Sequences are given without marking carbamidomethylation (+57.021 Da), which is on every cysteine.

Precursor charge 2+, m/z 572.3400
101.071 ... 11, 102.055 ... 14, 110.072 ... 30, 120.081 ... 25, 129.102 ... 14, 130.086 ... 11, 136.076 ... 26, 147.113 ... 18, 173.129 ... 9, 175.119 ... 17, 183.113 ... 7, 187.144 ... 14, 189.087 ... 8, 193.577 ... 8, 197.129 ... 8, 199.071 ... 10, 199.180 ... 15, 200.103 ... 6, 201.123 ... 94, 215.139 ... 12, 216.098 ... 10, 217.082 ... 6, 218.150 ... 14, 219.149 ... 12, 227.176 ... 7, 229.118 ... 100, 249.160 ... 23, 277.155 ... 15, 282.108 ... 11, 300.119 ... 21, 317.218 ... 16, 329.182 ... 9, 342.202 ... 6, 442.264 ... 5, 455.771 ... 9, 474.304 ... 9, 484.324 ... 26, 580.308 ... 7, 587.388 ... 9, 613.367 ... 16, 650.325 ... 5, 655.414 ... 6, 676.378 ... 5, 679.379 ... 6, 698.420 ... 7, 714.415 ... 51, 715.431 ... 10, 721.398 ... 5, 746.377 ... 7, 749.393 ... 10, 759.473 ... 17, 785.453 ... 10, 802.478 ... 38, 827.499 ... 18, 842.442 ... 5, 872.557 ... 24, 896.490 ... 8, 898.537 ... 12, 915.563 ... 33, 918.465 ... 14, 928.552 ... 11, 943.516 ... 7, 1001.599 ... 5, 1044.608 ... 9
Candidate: VELSQLR[Deamidated]VAK, 95%
Modified residues: citrullination on R7
Monoisotopic mass: 1142.6659 Da
Matched intensity: 43%
Bond coverage: 8 of 9
Organism: Homo sapiens
Precursor neutral mass: 1142.665 Da
Stretches of unproven order: S4-Q5
Labelled peaks: {"101.07": "Q immonium", "102.06": "E immonium", "129.10": "y1-H2O+", "130.09": "y1-NH3+", "147.11": "y1+", "201.12": "a2+", "218.15": "y2+", "229.12": "b2+", "317.22": "y3+", "329.18": "int. LSQ", "342.20": "b3+", "442.26": "int. LSQL", "474.30": "y4+", "587.39": "y5+", "698.42": "y6-NH3+", "785.45": "y7-NH3+", "802.48": "y7+", "898.54": "y8-NH3+", "915.56": "y8+", "1044.61": "y9+"}

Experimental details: Sample origin: Homo sapiens. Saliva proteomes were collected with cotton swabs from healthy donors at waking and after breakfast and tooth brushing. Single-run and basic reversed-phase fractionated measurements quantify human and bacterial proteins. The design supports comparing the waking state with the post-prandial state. Digestion of the proteins employed trypsin. Tandem mass spectra were obtained by HCD.